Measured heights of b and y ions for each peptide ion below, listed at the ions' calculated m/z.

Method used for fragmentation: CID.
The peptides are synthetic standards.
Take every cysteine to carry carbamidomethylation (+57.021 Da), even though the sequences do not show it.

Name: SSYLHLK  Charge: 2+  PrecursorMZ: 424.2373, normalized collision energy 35
#1 147.113 (17.6) "y1"
#2 175.071 (19.2) "b2"
#3 255.674 (0.2) "y4(2+)"
#4 260.197 (16.3) "y2"
#5 337.205 (31.7) "y5(2+)"
#6 338.135 (25.3) "b3"
#7 351.184 (0.3) "b6(2+)"
#8 380.721 (18.3) "y6(2+)"
#9 397.256 (41.5) "y3"
#10 451.219 (2.4) "b4"
#11 510.340 (41.6) "y4"
#12 588.278 (16.0) "b5"
#13 673.403 (100.0) "y5"
#14 701.362 (17.5) "b6"
#15 760.435 (6.8) "y6"

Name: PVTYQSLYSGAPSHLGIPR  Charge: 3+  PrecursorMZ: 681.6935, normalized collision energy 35
#1 197.128 (1.5) "b2"
#2 272.172 (4.7) "y2"
#3 278.184 (0.1) "y5(2+)"
#4 298.176 (3.7) "b3"
#5 346.714 (2.9) "y6(2+)"
#6 385.256 (1.0) "y3"
#7 390.230 (0.4) "y7(2+)"
#8 438.756 (16.2) "y8(2+)"
#9 442.277 (10.3) "y4"
#10 461.239 (2.1) "b4"
#11 474.275 (3.5) "y9(2+)"
#12 502.785 (3.1) "y10(2+)"
#13 546.301 (5.5) "y11(2+)"
#14 555.361 (5.4) "y5"
#15 589.298 (5.2) "b5"
#16 627.833 (6.4) "y12(2+)"
#17 684.375 (0.2) "y13(2+)"
#18 692.420 (2.1) "y6"
#19 727.891 (11.6) "y14(2+)"
#20 744.859 (2.9) "b14(2+)"
#21 779.452 (2.4) "y7"
#22 789.414 (3.8) "b7"
#23 791.920 (14.8) "y15(2+)"
#24 801.402 (3.4) "b15(2+)"
#25 829.912 (1.0) "b16(2+)"
#26 873.452 (22.1) "y16(2+)"
#27 876.505 (20.4) "y8"
#28 886.454 (2.5) "b17(2+)"
#29 923.976 (100.0) "y17(2+)"
#30 947.542 (1.4) "y9"
#31 952.477 (2.0) "b8"
#32 973.510 (8.3) "y18(2+)"
#33 1004.564 (2.9) "y10"
#34 1039.510 (0.7) "b9"
#35 1091.596 (3.8) "y11"
#36 1096.531 (2.1) "b10"
#37 1167.568 (3.1) "b11"
#38 1254.659 (2.0) "y12"
#39 1264.621 (0.1) "b12"
#40 1351.653 (0.1) "b13"
#41 1367.743 (0.3) "y13"
#42 1454.775 (0.2) "y14"
#43 1488.712 (0.1) "b14"

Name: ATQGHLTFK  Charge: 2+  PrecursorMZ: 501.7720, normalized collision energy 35
#1 147.113 (3.9) "y1"
#2 173.092 (7.0) "b2"
#3 248.119 (0.8) "b5(2+)"
#4 254.660 (2.4) "y4(2+)"
#5 294.181 (11.5) "y2"
#6 301.151 (2.0) "b3"
#7 323.190 (4.0) "y5(2+)"
#8 355.185 (2.2) "b7(2+)"
#9 358.172 (6.1) "b4"
#10 395.229 (30.4) "y3"
#11 415.730 (71.8) "y7(2+)"
#12 428.719 (11.9) "b8(2+)"
#13 466.253 (50.5) "y8(2+)"
#14 495.231 (34.3) "b5"
#15 508.313 (10.2) "y4"
#16 608.315 (22.7) "b6"
#17 645.372 (28.1) "y5"
#18 702.393 (100.0) "y6"
#19 709.363 (11.9) "b7"
#20 830.452 (44.7) "y7"
#21 856.431 (23.9) "b8"

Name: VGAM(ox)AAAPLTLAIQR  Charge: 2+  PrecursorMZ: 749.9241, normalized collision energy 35
#1 228.134 (0.3) "b3"
#2 303.178 (2.2) "y2"
#3 375.170 (3.7) "b4"
#4 416.262 (3.3) "y3"
#5 446.207 (4.7) "b5"
#6 456.287 (0.6) "y8(2+)"
#7 487.299 (7.2) "y4"
#8 491.806 (0.2) "y9(2+)"
#9 517.244 (11.1) "b6"
#10 527.324 (0.8) "y10(2+)"
#11 588.281 (28.1) "b7"
#12 600.383 (5.1) "y5"
#13 636.361 (4.5) "y12(2+)"
#14 671.879 (3.2) "y13(2+)"
#15 685.334 (2.0) "b8"
#16 700.390 (2.1) "y14(2+)"
#17 701.430 (6.4) "y6"
#18 798.418 (2.9) "b9"
#19 814.515 (1.3) "y7"
#20 899.466 (2.0) "b10"
#21 911.567 (100.0) "y8"
#22 982.604 (41.7) "y9"
#23 1012.550 (4.2) "b11"
#24 1053.641 (20.9) "y10"
#25 1083.587 (2.9) "b12"
#26 1124.679 (11.6) "y11"
#27 1196.671 (3.5) "b13"
#28 1271.714 (0.4) "y12"
#29 1324.729 (2.1) "b14"
#30 1342.751 (0.1) "y13"
#31 1399.773 (0.2) "y14"

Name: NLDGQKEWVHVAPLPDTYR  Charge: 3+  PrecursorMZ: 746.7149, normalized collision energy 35
#1 228.134 (3.1) "b2"
#2 277.632 (0.2) "y4(2+)"
#3 326.158 (1.2) "y5(2+)"
#4 338.182 (0.1) "y2"
#5 343.161 (2.0) "b3"
#6 382.701 (1.1) "y6(2+)"
#7 400.183 (0.4) "b4"
#8 431.227 (2.7) "y7(2+)"
#9 439.230 (11.8) "y3"
#10 466.745 (1.3) "y8(2+)"
#11 486.233 (0.4) "b8(2+)"
#12 516.280 (0.2) "y9(2+)"
#13 528.241 (3.4) "b5"
#14 535.767 (0.5) "b9(2+)"
#15 554.257 (0.9) "y4"
#16 584.809 (11.9) "y10(2+)"
#17 604.296 (48.5) "b10(2+)"
#18 634.343 (4.1) "y11(2+)"
#19 651.310 (13.1) "y5"
#20 653.831 (50.4) "b11(2+)"
#21 656.336 (1.6) "b6"
#22 689.349 (69.0) "b12(2+)"
#23 727.383 (6.6) "y12(2+)"
#24 737.875 (10.5) "b13(2+)"
#25 764.394 (2.1) "y6"
#26 785.379 (2.3) "b7"
#27 791.904 (3.3) "y13(2+)"
#28 794.418 (4.7) "b14(2+)"
#29 861.446 (100.0) "y7"
#30 900.457 (12.0) "b16(2+)"
#31 919.981 (1.5) "y15(2+)"
#32 932.484 (67.0) "y8"
#33 948.492 (15.5) "y16(2+)"
#34 950.981 (2.0) "b17(2+)"
#35 971.458 (2.3) "b8"
#36 1006.005 (24.2) "y17(2+)"
#37 1031.552 (15.5) "y9"
#38 1032.513 (14.4) "b18(2+)"
#39 1062.547 (0.7) "y18(2+)"
#40 1070.526 (10.1) "b9"
#41 1168.611 (2.1) "y10"
#42 1207.585 (2.7) "b10"
#43 1306.654 (1.2) "b11"
#44 1377.691 (1.6) "b12"
#45 1453.759 (0.2) "y12"

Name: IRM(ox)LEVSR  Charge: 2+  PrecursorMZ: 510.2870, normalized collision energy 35
#1 175.119 (39.5) "y1"
#2 262.151 (10.6) "y2"
#3 270.192 (15.3) "b2"
#4 302.177 (4.0) "y5(2+)"
#5 330.181 (5.7) "b5(2+)"
#6 361.219 (100.0) "y3"
#7 379.715 (2.6) "b6(2+)"
#8 417.228 (29.7) "b3"
#9 423.231 (5.2) "b7(2+)"
#10 453.745 (52.3) "y7(2+)"
#11 490.262 (17.7) "y4"
#12 530.312 (5.4) "b4"
#13 603.346 (16.5) "y5"
#14 659.354 (86.3) "b5"
#15 750.381 (34.1) "y6"
#16 758.423 (31.2) "b6"
#17 845.455 (22.6) "b7"
#18 906.483 (1.1) "y7"

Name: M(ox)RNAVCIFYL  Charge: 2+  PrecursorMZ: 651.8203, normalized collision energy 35
#1 295.165 (30.2) "y2"
#2 304.144 (0.6) "b2"
#3 374.665 (1.7) "b6(2+)"
#4 418.187 (1.0) "b3"
#5 431.207 (3.2) "b7(2+)"
#6 442.234 (15.9) "y3"
#7 489.224 (2.6) "b4"
#8 504.741 (29.2) "b8(2+)"
#9 555.318 (7.0) "y4"
#10 578.303 (4.9) "y9(2+)"
#11 586.273 (100.0) "b9(2+)"
#12 588.292 (23.5) "b5"
#13 715.348 (14.0) "y5"
#14 748.323 (7.4) "b6"
#15 814.417 (1.7) "y6"
#16 861.407 (37.8) "b7"
#17 885.454 (1.1) "y7"
#18 999.497 (0.4) "y8"
#19 1008.475 (50.2) "b8"
#20 1155.598 (0.2) "y9"
#21 1171.539 (1.0) "b9"